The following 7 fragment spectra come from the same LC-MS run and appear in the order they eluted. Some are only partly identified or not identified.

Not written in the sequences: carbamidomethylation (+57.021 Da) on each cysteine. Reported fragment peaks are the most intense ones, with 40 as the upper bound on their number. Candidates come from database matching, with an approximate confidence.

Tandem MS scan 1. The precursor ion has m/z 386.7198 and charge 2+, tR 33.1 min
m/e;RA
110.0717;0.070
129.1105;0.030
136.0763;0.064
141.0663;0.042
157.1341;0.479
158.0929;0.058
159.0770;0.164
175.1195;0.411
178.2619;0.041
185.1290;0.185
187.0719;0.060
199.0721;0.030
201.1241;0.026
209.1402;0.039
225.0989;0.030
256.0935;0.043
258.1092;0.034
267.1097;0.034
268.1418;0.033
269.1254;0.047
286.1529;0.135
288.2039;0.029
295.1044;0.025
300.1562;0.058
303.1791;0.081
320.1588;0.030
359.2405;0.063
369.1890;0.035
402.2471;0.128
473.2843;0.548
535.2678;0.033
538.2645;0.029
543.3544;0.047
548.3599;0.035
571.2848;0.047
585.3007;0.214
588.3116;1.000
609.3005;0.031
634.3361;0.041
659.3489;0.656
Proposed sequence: LADAVQR
Assignment confidence: 0.95
Peak labels: a2 = 157.1341, y1-NH3 = 158.0929, internal AD-CO = 159.0770, y1 = 175.1195, b2 = 185.1290, internal AD = 187.0719, internal ADA = 258.1092, y2-NH3 = 286.1529, b3 = 300.1562, y2 = 303.1791, y3 = 402.2471, y4 = 473.2843, y5-NH3 = 571.2848, y5 = 588.3116, y6 = 659.3489

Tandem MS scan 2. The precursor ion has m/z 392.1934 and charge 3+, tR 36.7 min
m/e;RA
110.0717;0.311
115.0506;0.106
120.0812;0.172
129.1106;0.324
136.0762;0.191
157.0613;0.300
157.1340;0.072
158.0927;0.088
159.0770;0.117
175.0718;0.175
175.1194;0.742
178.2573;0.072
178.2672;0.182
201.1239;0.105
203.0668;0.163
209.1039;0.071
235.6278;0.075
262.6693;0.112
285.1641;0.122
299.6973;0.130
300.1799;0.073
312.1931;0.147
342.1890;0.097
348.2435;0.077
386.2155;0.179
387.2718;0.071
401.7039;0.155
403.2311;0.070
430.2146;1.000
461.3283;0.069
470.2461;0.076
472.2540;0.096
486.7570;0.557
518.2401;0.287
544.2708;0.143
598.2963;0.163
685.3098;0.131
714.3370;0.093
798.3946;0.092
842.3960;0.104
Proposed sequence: SDLGAGRPMDR
Assignment confidence: 0.99
Peak labels: y1-NH3 = 158.0927, a2 = 175.0718, y1 = 175.1194, b2 = 203.0668, internal GAGR = 342.1890, y7 2+ = 401.7039, y8 2+ = 430.2146, y9 2+ = 486.7570, y4 = 518.2401, y10 2+ = 544.2708, y6-NH3 = 714.3370, y8-NH3 = 842.3960

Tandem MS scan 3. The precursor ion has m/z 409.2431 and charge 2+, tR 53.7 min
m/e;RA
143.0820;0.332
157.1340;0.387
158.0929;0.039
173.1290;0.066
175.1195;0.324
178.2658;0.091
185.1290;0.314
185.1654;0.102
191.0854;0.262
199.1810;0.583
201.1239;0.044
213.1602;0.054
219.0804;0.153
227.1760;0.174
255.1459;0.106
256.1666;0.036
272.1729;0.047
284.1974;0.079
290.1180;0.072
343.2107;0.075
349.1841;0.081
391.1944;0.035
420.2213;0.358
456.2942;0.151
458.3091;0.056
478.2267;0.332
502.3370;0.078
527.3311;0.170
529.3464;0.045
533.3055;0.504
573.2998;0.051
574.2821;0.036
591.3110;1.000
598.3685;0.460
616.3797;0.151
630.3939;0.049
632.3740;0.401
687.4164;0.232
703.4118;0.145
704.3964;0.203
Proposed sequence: IIISTDR
Assignment confidence: 0.90
Peak labels: y1-NH3 = 158.0929, y1 = 175.1195, a2 = 199.1810, b2 = 227.1760, y3 = 391.1944, y4 = 478.2267, y5-H2O = 573.2998, y5-NH3 = 574.2821, y5 = 591.3110, y6 = 704.3964
Looks chimeric with: SMAALAPR (2+), giving b2 = 219.0804, y2 = 272.1729, b3 = 290.1180, y3 = 343.2107, y4 = 456.2942, y5 = 527.3311, y6 = 598.3685

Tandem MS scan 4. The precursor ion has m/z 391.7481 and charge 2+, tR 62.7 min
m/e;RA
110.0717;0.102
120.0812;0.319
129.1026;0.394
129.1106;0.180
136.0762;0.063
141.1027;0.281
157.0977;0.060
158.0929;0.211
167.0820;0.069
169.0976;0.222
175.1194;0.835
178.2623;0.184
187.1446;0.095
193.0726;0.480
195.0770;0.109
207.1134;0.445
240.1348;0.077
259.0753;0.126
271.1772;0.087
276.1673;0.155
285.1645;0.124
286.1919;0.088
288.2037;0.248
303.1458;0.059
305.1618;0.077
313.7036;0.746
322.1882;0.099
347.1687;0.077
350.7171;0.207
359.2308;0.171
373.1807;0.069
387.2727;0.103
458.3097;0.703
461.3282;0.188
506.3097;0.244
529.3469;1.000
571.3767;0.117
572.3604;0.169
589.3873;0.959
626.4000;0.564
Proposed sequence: GVPAAVLR
Assignment confidence: 0.95
Peak labels: a2 = 129.1026, internal PA-CO = 141.1027, b2 = 157.0977, y1-NH3 = 158.0929, internal PA = 169.0976, y1 = 175.1194, internal PAA = 240.1348, y2-NH3 = 271.1772, y2 = 288.2037, y6 2+ = 313.7036, y3 = 387.2727, y4 = 458.3097, y5 = 529.3469, y6 = 626.4000

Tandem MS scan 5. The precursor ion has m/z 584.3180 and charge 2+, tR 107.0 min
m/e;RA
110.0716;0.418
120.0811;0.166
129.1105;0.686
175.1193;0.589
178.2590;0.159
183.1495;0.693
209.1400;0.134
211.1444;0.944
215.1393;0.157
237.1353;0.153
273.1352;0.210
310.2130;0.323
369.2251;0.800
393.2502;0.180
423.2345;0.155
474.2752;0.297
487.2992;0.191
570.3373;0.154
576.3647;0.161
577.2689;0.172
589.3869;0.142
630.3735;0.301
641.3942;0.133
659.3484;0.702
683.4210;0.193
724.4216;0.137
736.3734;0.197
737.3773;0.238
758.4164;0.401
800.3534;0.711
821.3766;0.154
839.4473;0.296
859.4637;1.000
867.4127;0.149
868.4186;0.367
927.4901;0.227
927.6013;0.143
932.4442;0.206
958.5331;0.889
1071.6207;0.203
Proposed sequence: unassigned

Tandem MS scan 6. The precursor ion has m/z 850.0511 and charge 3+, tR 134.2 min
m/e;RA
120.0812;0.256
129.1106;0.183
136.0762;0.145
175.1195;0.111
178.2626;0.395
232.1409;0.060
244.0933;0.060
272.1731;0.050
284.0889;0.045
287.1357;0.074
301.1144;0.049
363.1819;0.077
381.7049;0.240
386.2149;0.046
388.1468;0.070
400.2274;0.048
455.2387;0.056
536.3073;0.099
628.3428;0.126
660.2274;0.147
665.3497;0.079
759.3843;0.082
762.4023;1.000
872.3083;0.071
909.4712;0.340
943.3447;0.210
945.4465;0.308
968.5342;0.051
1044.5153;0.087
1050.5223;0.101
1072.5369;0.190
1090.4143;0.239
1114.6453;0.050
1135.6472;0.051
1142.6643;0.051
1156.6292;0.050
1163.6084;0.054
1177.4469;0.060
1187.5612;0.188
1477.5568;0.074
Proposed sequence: ENPYHGLNFCQGSVGEMLENPR
Assignment confidence: 0.90
Peak labels: F immonium = 120.0812, Y immonium = 136.0762, y1 = 175.1195, b2 = 244.0933, y2 = 272.1731, y3 = 386.2149, y5 = 628.3428, y6 = 759.3843, y8 = 945.4465, y9 = 1044.5153

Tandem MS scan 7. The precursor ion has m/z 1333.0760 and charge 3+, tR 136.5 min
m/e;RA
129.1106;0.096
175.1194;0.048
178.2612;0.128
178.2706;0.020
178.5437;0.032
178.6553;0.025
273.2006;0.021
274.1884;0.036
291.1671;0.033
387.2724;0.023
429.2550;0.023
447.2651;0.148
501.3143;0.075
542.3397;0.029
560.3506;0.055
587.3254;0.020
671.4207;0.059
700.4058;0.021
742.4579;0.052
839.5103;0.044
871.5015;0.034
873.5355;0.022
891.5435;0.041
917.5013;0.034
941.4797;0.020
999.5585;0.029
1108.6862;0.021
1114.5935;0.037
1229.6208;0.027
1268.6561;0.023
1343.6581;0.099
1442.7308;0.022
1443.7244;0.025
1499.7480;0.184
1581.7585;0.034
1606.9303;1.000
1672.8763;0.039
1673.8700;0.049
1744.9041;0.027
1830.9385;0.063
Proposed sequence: unknown

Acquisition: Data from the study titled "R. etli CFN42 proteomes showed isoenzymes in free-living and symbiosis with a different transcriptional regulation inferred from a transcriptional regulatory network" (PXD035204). The sample comes from Rhizobium etli CFN 42. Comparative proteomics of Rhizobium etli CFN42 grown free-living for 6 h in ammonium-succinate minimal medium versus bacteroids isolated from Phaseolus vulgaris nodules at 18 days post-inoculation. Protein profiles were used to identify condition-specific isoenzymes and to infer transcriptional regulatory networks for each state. Recorded for this sample: strain: CFN42; material: free-living cells; setting: free-living culture; time: 6 h growth; medium: minimal medium with ammonium chloride and succinate. The protein sample was treated with trypsin for digestion. Peptides were fragmented with HCD and the spectra were recorded on LTQ.